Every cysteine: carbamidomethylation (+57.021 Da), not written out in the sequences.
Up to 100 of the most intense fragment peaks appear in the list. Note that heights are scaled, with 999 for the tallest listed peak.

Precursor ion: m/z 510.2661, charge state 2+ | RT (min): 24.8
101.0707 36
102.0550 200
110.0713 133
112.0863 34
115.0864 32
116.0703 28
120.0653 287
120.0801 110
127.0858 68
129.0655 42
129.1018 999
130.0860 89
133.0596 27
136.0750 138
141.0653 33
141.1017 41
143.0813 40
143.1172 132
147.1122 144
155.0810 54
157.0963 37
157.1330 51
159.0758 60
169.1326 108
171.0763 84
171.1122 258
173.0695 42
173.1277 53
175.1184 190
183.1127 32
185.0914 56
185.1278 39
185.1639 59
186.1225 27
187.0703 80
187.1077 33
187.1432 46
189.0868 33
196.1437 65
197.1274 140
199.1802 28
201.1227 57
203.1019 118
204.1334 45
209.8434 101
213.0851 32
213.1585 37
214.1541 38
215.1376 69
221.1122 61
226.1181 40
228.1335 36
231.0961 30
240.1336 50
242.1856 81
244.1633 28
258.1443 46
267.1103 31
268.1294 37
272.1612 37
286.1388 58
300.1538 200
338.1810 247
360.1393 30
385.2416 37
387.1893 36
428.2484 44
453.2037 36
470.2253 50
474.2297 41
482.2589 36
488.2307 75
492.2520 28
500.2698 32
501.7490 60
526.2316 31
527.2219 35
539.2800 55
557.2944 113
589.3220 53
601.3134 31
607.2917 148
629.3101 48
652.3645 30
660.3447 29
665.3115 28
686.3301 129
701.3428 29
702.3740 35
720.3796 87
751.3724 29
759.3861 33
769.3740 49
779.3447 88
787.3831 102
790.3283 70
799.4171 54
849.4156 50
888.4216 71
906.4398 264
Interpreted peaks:
m/z 102.0550: y1-H2O
m/z 120.0653: y1
m/z 143.1172: a2
m/z 171.1122: b2
m/z 203.1019: y2-H2O
m/z 221.1122: y2
m/z 272.1612: a3
m/z 300.1538: b3
m/z 360.1393: internal EET
m/z 387.1893: internal KEE
m/z 428.2484: internal GEIK
m/z 488.2307: internal KEET
m/z 500.2698: internal EIKE
m/z 501.7490: precursor-NH3++
m/z 607.2917: y5
m/z 652.3645: b6-H2O
m/z 720.3796: y6
m/z 799.4171: b7
m/z 849.4156: y7
m/z 888.4216: y8-H2O
m/z 906.4398: y8
Matches:
1. IGEIKEETT (almost certain, 99%)
PTMs: none | Elemental formula: C43H74N10O18 | Error: -0.6 ppm | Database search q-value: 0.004 | Organism: Homo sapiens | Cleavage: one end was not made by the enzyme | Residues whose order the peaks leave open: K5-E7

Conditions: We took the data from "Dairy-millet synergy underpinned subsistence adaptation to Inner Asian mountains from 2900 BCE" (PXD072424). The sample originates from Homo sapiens. Sample details: material: dental calculus; extract: EDTA demineralization, FASP tryptic digest. Protease for the digest: trypsin. Mass spectrometer used: Q Exactive HF.